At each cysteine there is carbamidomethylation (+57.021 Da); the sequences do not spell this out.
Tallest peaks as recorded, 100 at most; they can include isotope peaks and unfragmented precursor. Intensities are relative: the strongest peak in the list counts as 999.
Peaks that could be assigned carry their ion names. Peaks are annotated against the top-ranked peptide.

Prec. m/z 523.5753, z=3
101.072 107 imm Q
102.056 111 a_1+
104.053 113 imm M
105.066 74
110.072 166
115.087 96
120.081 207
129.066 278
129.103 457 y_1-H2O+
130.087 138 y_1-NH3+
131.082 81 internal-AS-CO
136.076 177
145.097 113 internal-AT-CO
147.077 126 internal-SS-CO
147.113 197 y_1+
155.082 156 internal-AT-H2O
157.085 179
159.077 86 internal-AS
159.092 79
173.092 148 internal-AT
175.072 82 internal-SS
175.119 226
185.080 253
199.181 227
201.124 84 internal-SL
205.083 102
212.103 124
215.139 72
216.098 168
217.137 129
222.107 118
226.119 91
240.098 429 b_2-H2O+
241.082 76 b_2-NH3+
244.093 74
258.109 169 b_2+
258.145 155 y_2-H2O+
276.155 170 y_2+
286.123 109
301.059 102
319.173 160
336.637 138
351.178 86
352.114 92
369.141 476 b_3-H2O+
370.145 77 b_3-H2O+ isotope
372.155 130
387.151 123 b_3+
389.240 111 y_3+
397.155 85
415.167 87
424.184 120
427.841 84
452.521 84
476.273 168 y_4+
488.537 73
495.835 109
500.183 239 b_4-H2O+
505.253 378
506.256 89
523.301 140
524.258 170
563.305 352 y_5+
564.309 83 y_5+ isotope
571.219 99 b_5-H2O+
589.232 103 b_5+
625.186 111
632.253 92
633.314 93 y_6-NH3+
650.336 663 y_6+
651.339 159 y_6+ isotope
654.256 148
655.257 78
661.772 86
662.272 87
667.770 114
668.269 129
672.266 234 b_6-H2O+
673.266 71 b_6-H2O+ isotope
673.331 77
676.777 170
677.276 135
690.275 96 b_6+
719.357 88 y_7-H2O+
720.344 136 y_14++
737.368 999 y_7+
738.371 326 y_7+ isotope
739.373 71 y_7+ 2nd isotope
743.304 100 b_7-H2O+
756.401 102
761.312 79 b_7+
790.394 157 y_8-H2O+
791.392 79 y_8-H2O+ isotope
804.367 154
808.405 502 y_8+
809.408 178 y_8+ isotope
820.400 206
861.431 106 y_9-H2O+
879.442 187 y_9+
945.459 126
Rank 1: EQEMATAASSSSLEK [very strong]
Modified residues: none
Chemical formula: C62H105N17O28S
Calculated mass: 1567.7036 Da
Error: +0.3 ppm
Intensity explained: 57%
Precursor neutral mass: 1567.704 Da
Order not shown by the fragments: M4-A5

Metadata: organism=Homo sapiens. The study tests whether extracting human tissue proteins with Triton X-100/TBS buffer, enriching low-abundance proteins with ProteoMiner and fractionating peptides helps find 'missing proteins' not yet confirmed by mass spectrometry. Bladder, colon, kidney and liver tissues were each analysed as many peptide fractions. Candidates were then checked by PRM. Conditions of this sample: material: bladder tissue; method: LC-MS/MS, Q Exactive HF. The fragments were produced by HCD.